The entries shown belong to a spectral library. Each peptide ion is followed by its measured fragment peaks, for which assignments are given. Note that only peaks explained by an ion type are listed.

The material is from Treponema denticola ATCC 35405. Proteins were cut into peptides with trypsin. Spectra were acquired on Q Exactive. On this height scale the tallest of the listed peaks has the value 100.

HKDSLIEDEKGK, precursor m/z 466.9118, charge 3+
129.1022 100 y1-H2O
130.0862 8 y1-NH3
147.1129 12 y1
186.1236 17 y2-H2O
204.1343 12 y2
266.1615 6 b2
282.1505 5 b5-H2O²⁺
297.1546 5 EKG-H2O internal
315.1657 8 EKG internal
332.2289 9 y3
344.1691 4 y6-H2O²⁺
443.2609 5 y4-H2O
450.2073 4 b4-H2O
461.2722 10 y4
553.3096 6 a5
563.2923 8 b5-H2O
576.2982 9 y5
581.3047 12 b5
687.3301 9 y6-H2O
705.3416 18 y6
818.4249 4 y7
Conf.: 99%